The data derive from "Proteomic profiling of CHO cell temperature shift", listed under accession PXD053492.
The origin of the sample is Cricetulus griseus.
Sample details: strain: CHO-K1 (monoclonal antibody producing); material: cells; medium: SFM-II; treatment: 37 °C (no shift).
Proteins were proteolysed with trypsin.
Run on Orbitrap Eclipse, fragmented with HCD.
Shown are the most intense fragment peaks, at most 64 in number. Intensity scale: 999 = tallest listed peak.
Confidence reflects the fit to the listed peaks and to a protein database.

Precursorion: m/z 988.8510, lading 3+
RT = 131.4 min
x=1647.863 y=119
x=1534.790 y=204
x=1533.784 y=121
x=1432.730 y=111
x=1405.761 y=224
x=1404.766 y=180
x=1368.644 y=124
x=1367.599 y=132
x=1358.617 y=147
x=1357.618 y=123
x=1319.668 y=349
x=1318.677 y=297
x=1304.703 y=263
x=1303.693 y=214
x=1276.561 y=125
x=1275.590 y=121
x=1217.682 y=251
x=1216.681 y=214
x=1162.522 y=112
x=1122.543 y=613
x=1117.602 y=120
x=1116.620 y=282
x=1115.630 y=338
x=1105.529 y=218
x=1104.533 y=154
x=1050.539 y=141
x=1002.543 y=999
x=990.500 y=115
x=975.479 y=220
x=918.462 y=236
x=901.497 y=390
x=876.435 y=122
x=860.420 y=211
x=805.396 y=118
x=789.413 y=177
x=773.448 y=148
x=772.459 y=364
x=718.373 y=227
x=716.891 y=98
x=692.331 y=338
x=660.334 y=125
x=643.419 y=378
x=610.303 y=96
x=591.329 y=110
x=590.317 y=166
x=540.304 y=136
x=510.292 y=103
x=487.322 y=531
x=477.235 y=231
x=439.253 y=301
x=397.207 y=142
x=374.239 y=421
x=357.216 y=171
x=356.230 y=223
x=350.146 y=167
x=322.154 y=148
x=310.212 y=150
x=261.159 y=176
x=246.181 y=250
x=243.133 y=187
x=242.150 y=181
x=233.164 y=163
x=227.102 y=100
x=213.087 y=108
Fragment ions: a(2) at 233.164, internal LQ at 242.150, internal IE at 243.133, y(2) at 246.181, b(2) at 261.159, internal PVI at 310.212, y(3)-H2O at 356.230, y(3)-NH3 at 357.216, y(3) at 374.239, internal PVIE at 439.253, b(4) at 477.235, y(4) at 487.322, internal PVIET at 540.304, b(5) at 590.317, y(6) at 643.419, b(6) at 718.373, y(7) at 772.459, b(7) at 789.413, y(8) at 901.497, b(8) at 918.462, b(9) at 975.479, y(9) at 1002.543, b(10)-H2O at 1104.533, b(10)-NH3 at 1105.529, y(10) at 1115.630, b(10) at 1122.543, y(11) at 1216.681, y(11) M+1 at 1217.682, y(12) at 1303.693, y(12) M+1 at 1304.703, b(12) at 1318.677, y(13) at 1404.766, y(13) M+1 at 1405.761, y(14) at 1533.784, y(14) M+1 at 1534.790
Match: IFTDLQAEGFPVIETSTLTEEGVIQVK
Conf.: 0.99
Could also be: none found
Molecular formula: C134H214N30O45
Calculated mass: 2963.5379 Da
Error: -2.3 ppm
Bond coverage: 21 of 26
Organism: Cricetulus griseus
Precursor neutral mass: 2963.531 Da
Order not fixed by the main ion series: I1-F2, T3-D4, P11-V12, G22-V23, V26-K27